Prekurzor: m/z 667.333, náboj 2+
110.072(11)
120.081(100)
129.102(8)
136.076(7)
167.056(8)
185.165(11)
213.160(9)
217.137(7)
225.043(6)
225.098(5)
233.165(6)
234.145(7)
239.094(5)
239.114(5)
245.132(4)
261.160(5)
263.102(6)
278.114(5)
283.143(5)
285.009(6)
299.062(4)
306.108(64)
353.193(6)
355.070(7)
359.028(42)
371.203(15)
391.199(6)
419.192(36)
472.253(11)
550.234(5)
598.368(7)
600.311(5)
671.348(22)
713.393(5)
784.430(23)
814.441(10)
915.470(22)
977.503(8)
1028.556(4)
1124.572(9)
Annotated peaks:
234.145: y2 +SK
371.203: y3 +H
472.253: y4 +T
600.311: y5 +Q
671.348: y6 +A
784.430: y7 +L
915.470: y8 +M
1028.556: y9 +L
306.108: b2 +[+43.0058]-DF
419.192: b3 +L
550.234: b4 +M
129.102: y1-H2O
353.193: y3-H2O
278.114: a2
391.199: a3
217.137: internal-LM-CO
225.098: internal-HS
233.165: internal-FL-CO
239.114: internal-TH
245.132: internal-LM
261.160: internal-FL
110.072: H immonium
120.081: F immonium
Best candidate: [+43.0058]-DFLMLAQTHSK - 0.99
Monoisotopic mass: 1332.6496 Da
Explained intensity: 71%
Observed mass: 1332.651 Da
Order taken from the database: D1-F2, S10-K11

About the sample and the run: This one is from Homo sapiens. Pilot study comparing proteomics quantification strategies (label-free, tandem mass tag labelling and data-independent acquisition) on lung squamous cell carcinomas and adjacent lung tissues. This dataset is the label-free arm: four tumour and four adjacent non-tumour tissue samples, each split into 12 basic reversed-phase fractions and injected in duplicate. Digestion was done with trypsin. Which fragmentation method? HCD.